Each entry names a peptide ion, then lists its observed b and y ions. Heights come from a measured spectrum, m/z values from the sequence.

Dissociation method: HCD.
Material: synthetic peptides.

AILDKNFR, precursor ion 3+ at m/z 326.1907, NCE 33
1) mz:175.119 | int:80 | annotation:y(1)
2) mz:185.128 | int:70 | annotation:b(2)
3) mz:282.666 | int:80 | annotation:y(4)^2
4) mz:322.187 | int:130 | annotation:y(2)
5) mz:340.180 | int:120 | annotation:y(5)^2
6) mz:396.722 | int:90 | annotation:y(6)^2
7) mz:436.230 | int:400 | annotation:y(3)
8) mz:564.325 | int:629 | annotation:y(4)
9) mz:679.352 | int:999 | annotation:y(5)
10) mz:792.436 | int:150 | annotation:y(6)

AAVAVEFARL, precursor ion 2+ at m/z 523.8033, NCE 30
1) mz:132.102 | int:10 | annotation:y(1)
2) mz:143.081 | int:210 | annotation:b(2)
3) mz:242.150 | int:519 | annotation:b(3)
4) mz:288.203 | int:50 | annotation:y(2)
5) mz:313.187 | int:360 | annotation:b(4)
6) mz:359.240 | int:80 | annotation:y(3)
7) mz:367.713 | int:60 | annotation:y(6)^2
8) mz:412.255 | int:60 | annotation:b(5)
9) mz:452.766 | int:40 | annotation:y(8)^2
10) mz:506.309 | int:330 | annotation:y(4)
11) mz:635.351 | int:739 | annotation:y(5)
12) mz:734.420 | int:759 | annotation:y(6)
13) mz:805.457 | int:999 | annotation:y(7)
14) mz:904.525 | int:220 | annotation:y(8)
15) mz:975.562 | int:20 | annotation:y(9)

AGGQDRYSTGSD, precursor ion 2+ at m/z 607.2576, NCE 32
1) mz:129.066 | int:180 | annotation:b(2)
2) mz:134.045 | int:490 | annotation:y(1)
3) mz:186.087 | int:220 | annotation:b(3)
4) mz:221.077 | int:999 | annotation:y(2)
5) mz:278.098 | int:190 | annotation:y(3)
6) mz:314.146 | int:130 | annotation:b(4)
7) mz:379.146 | int:190 | annotation:y(4)
8) mz:585.274 | int:280 | annotation:b(6)
9) mz:748.337 | int:300 | annotation:b(7)
10) mz:785.342 | int:130 | annotation:y(7)
11) mz:835.369 | int:519 | annotation:b(8)
12) mz:900.369 | int:330 | annotation:y(8)
13) mz:936.417 | int:539 | annotation:b(9)
14) mz:993.438 | int:539 | annotation:b(10)
15) mz:1085.449 | int:180 | annotation:y(10)

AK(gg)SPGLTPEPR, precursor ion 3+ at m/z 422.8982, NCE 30
1) mz:175.119 | int:60 | annotation:y(1)
2) mz:249.637 | int:350 | annotation:y(4)^2
3) mz:272.172 | int:629 | annotation:y(2)
4) mz:278.148 | int:10 | annotation:b(5)^2
5) mz:300.161 | int:50 | annotation:y(5)^2
6) mz:314.182 | int:50 | annotation:b(2)
7) mz:356.703 | int:30 | annotation:y(6)^2
8) mz:385.214 | int:40 | annotation:y(7)^2
9) mz:401.214 | int:140 | annotation:y(3)
10) mz:498.267 | int:999 | annotation:y(4)
11) mz:555.289 | int:240 | annotation:b(5)
12) mz:599.315 | int:110 | annotation:y(5)
13) mz:668.373 | int:230 | annotation:b(6)
14) mz:769.420 | int:30 | annotation:y(7)

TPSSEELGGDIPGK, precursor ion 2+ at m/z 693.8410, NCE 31
1) mz:147.113 | int:90 | annotation:y(1)
2) mz:199.108 | int:150 | annotation:b(2)
3) mz:204.134 | int:90 | annotation:y(2)
4) mz:286.140 | int:50 | annotation:b(3)
5) mz:301.187 | int:999 | annotation:y(3)
6) mz:373.172 | int:40 | annotation:b(4)
7) mz:414.271 | int:140 | annotation:y(4)
8) mz:502.214 | int:50 | annotation:b(5)
9) mz:586.320 | int:40 | annotation:y(6)
10) mz:631.257 | int:90 | annotation:b(6)
11) mz:643.317 | int:360 | annotation:y(13)^2
12) mz:744.341 | int:60 | annotation:b(7)
13) mz:756.425 | int:130 | annotation:y(8)
14) mz:801.362 | int:30 | annotation:b(8)
15) mz:885.468 | int:100 | annotation:y(9)
16) mz:973.411 | int:190 | annotation:b(10)
17) mz:1014.510 | int:70 | annotation:y(10)
18) mz:1086.495 | int:80 | annotation:b(11)
19) mz:1101.542 | int:110 | annotation:y(11)
20) mz:1188.574 | int:170 | annotation:y(12)

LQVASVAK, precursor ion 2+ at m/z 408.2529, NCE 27
1) mz:147.113 | int:70 | annotation:y(1)
2) mz:218.150 | int:210 | annotation:y(2)
3) mz:242.150 | int:470 | annotation:b(2)
4) mz:317.218 | int:40 | annotation:y(3)
5) mz:341.218 | int:40 | annotation:b(3)
6) mz:351.711 | int:20 | annotation:y(7)^2
7) mz:404.250 | int:110 | annotation:y(4)
8) mz:475.287 | int:290 | annotation:y(5)
9) mz:574.356 | int:999 | annotation:y(6)
10) mz:702.414 | int:210 | annotation:y(7)

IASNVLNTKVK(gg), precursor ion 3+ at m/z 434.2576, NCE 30
1) mz:131.081 | int:40 | annotation:y(1)^2
2) mz:185.128 | int:639 | annotation:b(2)
3) mz:261.156 | int:310 | annotation:y(1)
4) mz:272.160 | int:40 | annotation:b(3)
5) mz:360.224 | int:360 | annotation:y(2)
6) mz:386.203 | int:230 | annotation:b(4)
7) mz:458.285 | int:60 | annotation:y(7)^2
8) mz:485.272 | int:410 | annotation:b(5)
9) mz:488.319 | int:280 | annotation:y(3)
10) mz:589.367 | int:589 | annotation:y(4)
11) mz:703.410 | int:999 | annotation:y(5)
12) mz:816.494 | int:759 | annotation:y(6)
13) mz:915.562 | int:190 | annotation:y(7)

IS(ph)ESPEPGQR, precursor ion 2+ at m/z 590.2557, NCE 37
1) mz:175.119 | int:120 | annotation:y(1)
2) mz:281.090 | int:30 | annotation:b(2)
3) mz:303.178 | int:10 | annotation:y(2)
4) mz:342.177 | int:130 | annotation:y(6)^2
5) mz:360.199 | int:30 | annotation:y(3)
6) mz:385.693 | int:10 | annotation:y(7)^2
7) mz:457.252 | int:999 | annotation:y(4)
8) mz:586.294 | int:90 | annotation:y(5)
9) mz:683.347 | int:659 | annotation:y(6)
10) mz:770.379 | int:350 | annotation:y(7)
11) mz:899.422 | int:100 | annotation:y(8)
12) mz:1066.420 | int:20 | annotation:y(9)

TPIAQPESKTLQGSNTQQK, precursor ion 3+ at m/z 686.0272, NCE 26
1) mz:147.113 | int:10 | annotation:y(1)
2) mz:199.108 | int:80 | annotation:b(2)
3) mz:275.171 | int:20 | annotation:y(2)
4) mz:312.192 | int:120 | annotation:b(3)
5) mz:383.229 | int:130 | annotation:b(4)
6) mz:445.720 | int:20 | annotation:y(8)^2
7) mz:502.262 | int:20 | annotation:y(9)^2
8) mz:511.287 | int:260 | annotation:b(5)
9) mz:527.282 | int:30 | annotation:b(10)^2
10) mz:583.824 | int:30 | annotation:b(11)^2
11) mz:647.854 | int:40 | annotation:b(12)^2
12) mz:660.349 | int:50 | annotation:y(12)^2
13) mz:676.364 | int:20 | annotation:b(13)^2
14) mz:705.353 | int:30 | annotation:y(6)
15) mz:724.871 | int:20 | annotation:y(13)^2
16) mz:737.383 | int:20 | annotation:b(7)
17) mz:762.374 | int:180 | annotation:y(7)
18) mz:773.397 | int:999 | annotation:y(14)^2
19) mz:837.426 | int:150 | annotation:y(15)^2
20) mz:872.945 | int:460 | annotation:y(16)^2
21) mz:890.433 | int:90 | annotation:y(8)
22) mz:891.455 | int:50 | annotation:b(17)^2
23) mz:929.487 | int:180 | annotation:y(17)^2
24) mz:952.510 | int:20 | annotation:b(9)
25) mz:955.484 | int:20 | annotation:b(18)^2
26) mz:978.013 | int:20 | annotation:y(18)^2
27) mz:1003.517 | int:40 | annotation:y(9)
28) mz:1053.557 | int:20 | annotation:b(10)
29) mz:1104.564 | int:30 | annotation:y(10)
30) mz:1166.642 | int:20 | annotation:b(11)

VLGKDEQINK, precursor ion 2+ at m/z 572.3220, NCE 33
1) mz:147.113 | int:200 | annotation:y(1)
2) mz:213.160 | int:240 | annotation:b(2)
3) mz:261.156 | int:380 | annotation:y(2)
4) mz:270.181 | int:30 | annotation:b(3)
5) mz:374.240 | int:90 | annotation:y(3)
6) mz:385.706 | int:10 | annotation:b(7)^2
7) mz:398.276 | int:10 | annotation:b(4)
8) mz:437.735 | int:70 | annotation:y(7)^2
9) mz:466.246 | int:480 | annotation:y(8)^2
10) mz:502.298 | int:80 | annotation:y(4)
11) mz:513.303 | int:40 | annotation:b(5)
12) mz:522.788 | int:539 | annotation:y(9)^2
13) mz:631.341 | int:150 | annotation:y(5)
14) mz:642.346 | int:50 | annotation:b(6)
15) mz:746.368 | int:420 | annotation:y(6)
16) mz:770.404 | int:140 | annotation:b(7)
17) mz:874.463 | int:100 | annotation:y(7)
18) mz:883.488 | int:80 | annotation:b(8)
19) mz:931.484 | int:999 | annotation:y(8)
20) mz:997.531 | int:20 | annotation:b(9)
21) mz:1044.568 | int:130 | annotation:y(9)

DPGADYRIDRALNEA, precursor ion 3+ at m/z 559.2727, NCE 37
1) mz:213.087 | int:80 | annotation:b(2)
2) mz:270.108 | int:60 | annotation:b(3)
3) mz:333.140 | int:10 | annotation:y(3)
4) mz:341.146 | int:80 | annotation:b(4)
5) mz:456.173 | int:10 | annotation:b(5)
6) mz:529.291 | int:20 | annotation:y(9)^2
7) mz:610.823 | int:999 | annotation:y(10)^2
8) mz:668.336 | int:100 | annotation:y(11)^2
9) mz:672.339 | int:30 | annotation:b(12)^2
10) mz:673.363 | int:80 | annotation:y(6)
11) mz:703.855 | int:120 | annotation:y(12)^2
12) mz:729.360 | int:20 | annotation:b(13)^2
13) mz:732.365 | int:869 | annotation:y(13)^2
14) mz:780.892 | int:50 | annotation:y(14)^2
15) mz:788.390 | int:30 | annotation:y(7)
16) mz:901.474 | int:50 | annotation:y(8)

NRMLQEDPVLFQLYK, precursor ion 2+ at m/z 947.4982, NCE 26
1) mz:147.113 | int:100 | annotation:y(1)
2) mz:310.176 | int:280 | annotation:y(2)
3) mz:423.260 | int:190 | annotation:y(3)
4) mz:542.266 | int:50 | annotation:b(9)^2
5) mz:551.319 | int:140 | annotation:y(4)
6) mz:598.808 | int:170 | annotation:b(10)^2
7) mz:672.342 | int:150 | annotation:b(11)^2
8) mz:698.387 | int:140 | annotation:y(5)
9) mz:736.372 | int:260 | annotation:b(12)^2
10) mz:772.377 | int:50 | annotation:b(6)
11) mz:792.914 | int:230 | annotation:b(13)^2
12) mz:811.471 | int:120 | annotation:y(6)
13) mz:874.445 | int:100 | annotation:b(14)^2
14) mz:887.404 | int:999 | annotation:b(7)
15) mz:1007.592 | int:799 | annotation:y(8)
16) mz:1083.525 | int:210 | annotation:b(9)
17) mz:1122.619 | int:40 | annotation:y(9)
18) mz:1196.609 | int:210 | annotation:b(10)
19) mz:1343.678 | int:210 | annotation:b(11)
20) mz:1471.736 | int:50 | annotation:b(12)
21) mz:1584.820 | int:110 | annotation:b(13)

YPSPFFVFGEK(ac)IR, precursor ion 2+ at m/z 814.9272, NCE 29
1) mz:175.119 | int:100 | annotation:y(1)
2) mz:261.123 | int:400 | annotation:b(2)
3) mz:288.203 | int:50 | annotation:y(2)
4) mz:348.155 | int:460 | annotation:b(3)
5) mz:445.208 | int:10 | annotation:b(4)
6) mz:458.309 | int:80 | annotation:y(3)
7) mz:587.351 | int:50 | annotation:y(4)
8) mz:592.277 | int:60 | annotation:b(5)
9) mz:641.353 | int:739 | annotation:y(10)^2
10) mz:644.373 | int:470 | annotation:y(5)
11) mz:684.869 | int:240 | annotation:y(11)^2
12) mz:733.396 | int:480 | annotation:y(12)^2
13) mz:739.345 | int:110 | annotation:b(6)
14) mz:791.441 | int:929 | annotation:y(6)
15) mz:838.413 | int:90 | annotation:b(7)
16) mz:890.509 | int:609 | annotation:y(7)
17) mz:985.482 | int:50 | annotation:b(8)
18) mz:1037.578 | int:679 | annotation:y(8)
19) mz:1184.646 | int:230 | annotation:y(9)
20) mz:1281.699 | int:999 | annotation:y(10)
21) mz:1368.731 | int:669 | annotation:y(11)
22) mz:1465.784 | int:50 | annotation:y(12)

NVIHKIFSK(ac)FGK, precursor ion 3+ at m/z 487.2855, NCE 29
1) mz:147.113 | int:50 | annotation:y(1)
2) mz:204.134 | int:90 | annotation:y(2)
3) mz:214.119 | int:300 | annotation:b(2)
4) mz:261.158 | int:10 | annotation:y(4)^2
5) mz:327.203 | int:30 | annotation:b(3)
6) mz:351.203 | int:120 | annotation:y(3)
7) mz:353.224 | int:10 | annotation:b(6)^2
8) mz:378.208 | int:60 | annotation:y(6)^2
9) mz:464.262 | int:30 | annotation:b(4)
10) mz:498.797 | int:130 | annotation:y(8)^2
11) mz:521.308 | int:80 | annotation:y(4)
12) mz:567.327 | int:839 | annotation:y(9)^2
13) mz:592.357 | int:40 | annotation:b(5)
14) mz:608.340 | int:240 | annotation:y(5)
15) mz:623.869 | int:999 | annotation:y(10)^2
16) mz:628.861 | int:450 | annotation:b(10)^2
17) mz:673.403 | int:120 | annotation:y(11)^2
18) mz:755.409 | int:360 | annotation:y(6)
19) mz:868.493 | int:350 | annotation:y(7)
20) mz:996.588 | int:400 | annotation:y(8)
21) mz:1133.647 | int:10 | annotation:y(9)